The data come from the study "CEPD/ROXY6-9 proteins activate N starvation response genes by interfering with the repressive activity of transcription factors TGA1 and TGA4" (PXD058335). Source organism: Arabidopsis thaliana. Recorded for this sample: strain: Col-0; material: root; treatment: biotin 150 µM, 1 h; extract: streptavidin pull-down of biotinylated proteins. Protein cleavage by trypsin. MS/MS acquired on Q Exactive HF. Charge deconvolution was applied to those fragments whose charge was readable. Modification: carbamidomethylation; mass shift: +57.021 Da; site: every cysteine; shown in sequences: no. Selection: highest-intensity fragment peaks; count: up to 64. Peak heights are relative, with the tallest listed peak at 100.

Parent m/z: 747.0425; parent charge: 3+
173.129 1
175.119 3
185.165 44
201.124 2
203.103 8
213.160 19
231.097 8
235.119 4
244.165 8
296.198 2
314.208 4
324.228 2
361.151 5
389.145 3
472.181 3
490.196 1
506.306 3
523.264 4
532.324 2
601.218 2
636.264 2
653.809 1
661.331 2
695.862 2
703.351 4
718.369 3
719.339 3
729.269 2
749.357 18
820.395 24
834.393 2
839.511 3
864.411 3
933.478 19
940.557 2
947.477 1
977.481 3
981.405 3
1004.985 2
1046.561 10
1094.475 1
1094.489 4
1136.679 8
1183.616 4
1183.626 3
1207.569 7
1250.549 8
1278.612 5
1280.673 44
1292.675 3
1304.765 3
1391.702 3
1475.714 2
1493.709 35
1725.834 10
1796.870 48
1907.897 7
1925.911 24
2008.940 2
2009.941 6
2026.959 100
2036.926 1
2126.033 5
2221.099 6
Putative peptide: LVTEAD(-18.01)GYQPHLIAPEQGYR
ID confidence: 0.80
Competing matches: none in contention
Precursor neutral mass: 2238.106 Da
Fragment assignments:
m/z 175.119: y1
m/z 523.264: y4
m/z 749.357: y6
m/z 820.395: y7
m/z 933.478: y8
m/z 1046.561: y9
m/z 1183.626: y10
m/z 1280.673: y11
m/z 1725.834: y15
m/z 1796.870: y16
m/z 1925.911: y17
m/z 2026.959: y18
m/z 2126.033: y19
m/z 213.160: b2
m/z 314.208: b3
m/z 1391.702: y12-NH3
m/z 695.862: y12-H2O++
m/z 1907.897: y17-H2O
m/z 2008.940: y18-H2O
m/z 2009.941: y18-NH3
m/z 1004.985: y18-H2O++
m/z 296.198: b3-H2O
m/z 185.165: a2
m/z 173.129: int. VT-CO
m/z 201.124: int. VT
m/z 203.103: int. TE-CO
m/z 231.097: int. TE
m/z 235.119: int. PH
m/z 389.145: int. AD(-18.01)GY
m/z 532.324: int. PHLIA